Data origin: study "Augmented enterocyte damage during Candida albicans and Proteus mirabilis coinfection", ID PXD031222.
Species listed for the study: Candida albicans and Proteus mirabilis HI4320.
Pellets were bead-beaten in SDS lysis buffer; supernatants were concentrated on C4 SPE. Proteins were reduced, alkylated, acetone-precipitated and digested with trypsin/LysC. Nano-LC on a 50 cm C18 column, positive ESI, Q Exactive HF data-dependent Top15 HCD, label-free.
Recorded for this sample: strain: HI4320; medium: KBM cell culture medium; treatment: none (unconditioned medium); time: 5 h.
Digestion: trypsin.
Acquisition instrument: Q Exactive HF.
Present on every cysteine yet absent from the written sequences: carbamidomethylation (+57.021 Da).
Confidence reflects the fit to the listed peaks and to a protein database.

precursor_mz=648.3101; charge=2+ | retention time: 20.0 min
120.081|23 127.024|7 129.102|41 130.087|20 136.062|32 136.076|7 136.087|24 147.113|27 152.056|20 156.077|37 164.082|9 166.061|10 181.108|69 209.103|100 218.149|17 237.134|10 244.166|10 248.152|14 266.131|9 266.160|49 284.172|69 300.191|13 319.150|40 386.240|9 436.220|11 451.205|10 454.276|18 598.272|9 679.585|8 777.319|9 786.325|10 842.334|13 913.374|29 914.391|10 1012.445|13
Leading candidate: HAQNFEDAVHK - 0.99
Modifications: none
Elemental formula: C56H82N18O18
Share of listed intensity explained: 67%
Bond coverage: 7 of 10
From protein: Aldehyde-alcohol dehydrogenase (adhE, B4EXR9)
Observed mass: 1294.606 Da
Residues whose order the peaks leave open: H1-A2, Q3-N4, E6-D7
Annotated peaks: [(147.113, "y1"), (284.172, "y2"), (454.276, "y4"), (209.103, "b2"), (451.205, "b4"), (598.272, "b5"), (842.334, "b7"), (913.374, "b8"), (1012.445, "b9"), (129.102, "y1-H2O"), (130.087, "y1-NH3"), (266.160, "y2-H2O"), (319.150, "b3-H2O"), (181.108, "a2"), (237.134, "internal VH"), (120.081, "immonium F")]